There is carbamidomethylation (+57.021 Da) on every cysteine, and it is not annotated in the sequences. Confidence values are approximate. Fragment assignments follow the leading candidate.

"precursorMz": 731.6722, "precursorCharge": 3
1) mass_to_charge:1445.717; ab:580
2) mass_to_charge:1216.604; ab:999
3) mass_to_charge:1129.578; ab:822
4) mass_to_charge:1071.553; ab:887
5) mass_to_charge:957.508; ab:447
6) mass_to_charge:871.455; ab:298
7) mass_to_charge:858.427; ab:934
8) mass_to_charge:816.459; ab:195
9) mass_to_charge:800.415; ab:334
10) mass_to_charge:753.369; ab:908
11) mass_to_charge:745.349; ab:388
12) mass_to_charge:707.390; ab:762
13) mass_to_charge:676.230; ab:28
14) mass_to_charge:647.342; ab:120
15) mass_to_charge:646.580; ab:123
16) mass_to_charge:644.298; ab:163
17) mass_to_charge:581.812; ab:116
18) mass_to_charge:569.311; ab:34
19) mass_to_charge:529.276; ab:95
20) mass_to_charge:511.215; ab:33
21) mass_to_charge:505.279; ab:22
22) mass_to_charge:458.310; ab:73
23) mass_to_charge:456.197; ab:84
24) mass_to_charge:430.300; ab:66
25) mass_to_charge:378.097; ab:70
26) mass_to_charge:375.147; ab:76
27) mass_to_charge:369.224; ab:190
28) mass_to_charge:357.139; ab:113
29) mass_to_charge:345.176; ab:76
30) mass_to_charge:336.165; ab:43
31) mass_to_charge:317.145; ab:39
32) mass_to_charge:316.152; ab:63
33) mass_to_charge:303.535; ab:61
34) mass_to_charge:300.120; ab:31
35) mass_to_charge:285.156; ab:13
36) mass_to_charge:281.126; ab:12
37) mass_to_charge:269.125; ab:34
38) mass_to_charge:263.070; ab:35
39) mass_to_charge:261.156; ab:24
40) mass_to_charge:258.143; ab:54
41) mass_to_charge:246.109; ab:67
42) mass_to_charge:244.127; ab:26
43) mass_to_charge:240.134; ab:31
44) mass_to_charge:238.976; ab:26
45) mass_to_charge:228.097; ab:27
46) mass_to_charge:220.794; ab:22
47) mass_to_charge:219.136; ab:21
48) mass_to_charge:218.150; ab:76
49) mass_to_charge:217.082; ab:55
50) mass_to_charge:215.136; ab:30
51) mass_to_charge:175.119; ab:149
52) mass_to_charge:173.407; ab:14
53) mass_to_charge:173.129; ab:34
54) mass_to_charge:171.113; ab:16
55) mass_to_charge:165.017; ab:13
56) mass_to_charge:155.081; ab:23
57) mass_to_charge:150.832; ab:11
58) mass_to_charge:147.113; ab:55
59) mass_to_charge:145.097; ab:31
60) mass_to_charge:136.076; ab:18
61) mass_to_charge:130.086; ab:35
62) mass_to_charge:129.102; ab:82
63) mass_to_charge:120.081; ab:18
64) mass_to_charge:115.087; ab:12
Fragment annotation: 147.11 [y1]; 529.28 [y5]; 644.30 [y6]; 745.35 [y7]; 858.43 [y8]; 957.51 [y9]; 1071.55 [y10]; 246.11 [b3]; 375.15 [b4]; 129.10 [y1-H2O]; 130.09 [y1-NH3]; 228.10 [b3-H2O]; 357.14 [b4-H2O]; 285.16 [internal ANV]; 316.15 [internal SEV]; 378.10 [internal DM[+15.9949]D]
Peptide call: TGSEVTVDM[+15.9949]DANVLTDHSTGK
Confidence: fairly confident
Alternatives: n/a
Monoisotopic mass: 2191.9903 Da | Cleavages seen: 9 of 20 | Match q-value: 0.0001 | Neutral mass: 2191.995 Da

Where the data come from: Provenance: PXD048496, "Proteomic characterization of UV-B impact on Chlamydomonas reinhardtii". organism=Chlamydomonas reinhardtii. Experimental condition: material: cells, membrane-enriched pellet; treatment: control (UV-B blocked); time: 16 h; medium: High Salt Medium. Proteolysis: trypsin. For these measurements the instrument was Q Exactive HF.